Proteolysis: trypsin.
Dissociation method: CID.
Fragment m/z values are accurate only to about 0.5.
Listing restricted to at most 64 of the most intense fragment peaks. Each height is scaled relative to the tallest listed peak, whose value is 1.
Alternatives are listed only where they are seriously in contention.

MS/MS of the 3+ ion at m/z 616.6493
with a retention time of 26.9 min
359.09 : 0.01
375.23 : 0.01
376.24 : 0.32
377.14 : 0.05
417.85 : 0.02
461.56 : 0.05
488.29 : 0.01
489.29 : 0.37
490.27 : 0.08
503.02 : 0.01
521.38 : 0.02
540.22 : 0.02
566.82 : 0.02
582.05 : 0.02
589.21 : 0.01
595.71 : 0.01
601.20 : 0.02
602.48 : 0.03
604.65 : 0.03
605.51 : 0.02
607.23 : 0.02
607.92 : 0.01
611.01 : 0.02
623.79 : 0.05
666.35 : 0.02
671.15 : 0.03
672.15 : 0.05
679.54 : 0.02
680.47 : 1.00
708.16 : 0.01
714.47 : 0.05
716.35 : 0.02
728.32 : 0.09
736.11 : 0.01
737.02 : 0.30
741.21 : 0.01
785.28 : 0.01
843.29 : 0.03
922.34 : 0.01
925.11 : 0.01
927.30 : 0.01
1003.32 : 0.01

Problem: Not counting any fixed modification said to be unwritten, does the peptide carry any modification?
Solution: Yes. Present: a TMT 6/10/11-plex tag on the N-terminus, oxidation on M2, carbamidomethylation on C6 and a TMT 6/10/11-plex tag on K11.

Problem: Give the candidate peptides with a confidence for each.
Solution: [TMT6plex]-YM[Oxidation]STDC[Carbamidomethyl]ENLLK[TMT6plex]
Confidence: 99%

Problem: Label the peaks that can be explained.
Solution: y1 376.24; y1 13C 377.14; y2 489.29; y2 13C 490.27; y3 602.48; b8++ 623.79; b9-H2O++ 671.15; b9++ 680.47; b4 or y10++ 728.32; b10++ 737.02; b5 843.29

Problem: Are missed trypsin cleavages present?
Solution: No missed cleavages.